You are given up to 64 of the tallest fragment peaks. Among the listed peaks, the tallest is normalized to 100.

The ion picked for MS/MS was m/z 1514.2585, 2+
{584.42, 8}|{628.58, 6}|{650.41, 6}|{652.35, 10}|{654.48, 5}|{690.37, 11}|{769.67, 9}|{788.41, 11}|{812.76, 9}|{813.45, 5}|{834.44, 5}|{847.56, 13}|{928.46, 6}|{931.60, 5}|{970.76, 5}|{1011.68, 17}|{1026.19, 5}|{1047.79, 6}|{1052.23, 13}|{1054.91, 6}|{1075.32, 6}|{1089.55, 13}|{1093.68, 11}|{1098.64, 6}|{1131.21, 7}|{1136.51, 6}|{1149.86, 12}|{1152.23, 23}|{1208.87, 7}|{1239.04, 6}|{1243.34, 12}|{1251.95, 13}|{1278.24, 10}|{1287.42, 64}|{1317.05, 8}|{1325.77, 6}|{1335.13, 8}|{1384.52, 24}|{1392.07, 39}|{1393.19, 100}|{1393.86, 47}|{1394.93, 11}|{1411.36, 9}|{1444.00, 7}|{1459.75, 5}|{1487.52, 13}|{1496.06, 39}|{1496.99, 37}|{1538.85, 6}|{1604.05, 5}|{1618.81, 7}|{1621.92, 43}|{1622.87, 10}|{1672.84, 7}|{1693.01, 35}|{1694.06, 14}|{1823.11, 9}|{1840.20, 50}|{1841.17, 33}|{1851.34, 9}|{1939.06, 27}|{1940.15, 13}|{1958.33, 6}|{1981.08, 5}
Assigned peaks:
mz,ion
652.35,y6
788.41,y7
813.45,b8
1089.55,b10
1149.86,y10
1251.95,y22(2+)
1278.24,y23-H2O(2+)
1287.42,y23(2+)
1384.52,y25-H2O(2+)
1392.07,y12
1393.19,y25(2+)
1604.05,y14-H2O
1618.81,b15-H2O
1621.92,y14
1622.87,y14 isotope
1693.01,y15
1694.06,y15 isotope
1823.11,y16-NH3
1840.20,y16
1841.17,y16 isotope
1939.06,y17
1940.15,y17 isotope
Candidates:
- EIPDASISFEVFADDLETMEK[Label:13C(6)15N(2)]EAAILK[Label:13C(6)15N(2)] (prob. 0.99)
Modified residues: a heavy SILAC label on K21 and a heavy SILAC label on K27
Chemical formula: C122[13C]12H211N25[15N]4O47S
Monoisotopic mass: 3026.5017 Da
Mass error: +0.3 ppm
From protein: Transaldolase (NWMN_1672, A0A0H3K955)
Location: 55-81
Organism: Staphylococcus aureus
Measured neutral mass: 3026.502 Da

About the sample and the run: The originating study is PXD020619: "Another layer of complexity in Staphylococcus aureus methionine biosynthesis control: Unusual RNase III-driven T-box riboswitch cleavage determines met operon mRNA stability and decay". The sample was taken from Staphylococcus aureus subsp. aureus str. Newman. Sample details: strain: Newman; material: cells; medium: chemically defined medium without methionine; treatment: methionine addition after methionine deprivation; dose: 10 mM methionine. Proteins were subjected to digestion with trypsin. Expect fragment mass errors of up to 0.5 m/z.